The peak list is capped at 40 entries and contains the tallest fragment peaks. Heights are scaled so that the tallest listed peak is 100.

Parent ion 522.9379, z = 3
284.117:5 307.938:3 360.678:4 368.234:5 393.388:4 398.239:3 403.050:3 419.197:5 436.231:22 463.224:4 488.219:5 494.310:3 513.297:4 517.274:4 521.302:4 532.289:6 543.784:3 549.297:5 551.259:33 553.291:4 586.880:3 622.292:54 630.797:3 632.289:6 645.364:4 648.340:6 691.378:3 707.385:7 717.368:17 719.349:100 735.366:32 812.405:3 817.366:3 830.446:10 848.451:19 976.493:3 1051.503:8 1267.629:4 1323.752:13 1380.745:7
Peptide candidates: {"ADIYKGSIPADFGGR": "confident, 99%"}
Modifications: none | Formula: C70H107N19O22 | Monoisotopic mass: 1565.7838 Da | Matched intensity: 75% | Bonds covered: 10 of 14 | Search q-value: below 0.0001 | Source protein: TonB-dependent Receptor Plug Domain (SAMN05444388_101504, A0A1M5GPF1) | Protein positions: 347-361 | Taxon: Flavobacterium johnsoniae | Measured neutral mass: 1565.792 Da | Residues the ladder does not order: A1-D2, F12-R15
Fragment assignments:
mz,ion
719.349,y7
622.292,y6
551.259,y5
735.366,b7
436.231,y4
848.451,b8
717.368,b7-H2O
830.446,b8-H2O
1380.745,y13
648.340,b6
419.197,y4-NH3
488.219,int(PADFG)
1267.629,y12
463.224,b4
543.784,y11-H2O 2+
976.493,y10

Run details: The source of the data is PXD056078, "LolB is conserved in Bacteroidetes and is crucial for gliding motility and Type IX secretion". Organism(s): Flavobacterium johnsoniae. Enzymatic digestion was performed using trypsin. Which instrument? timsTOF Pro.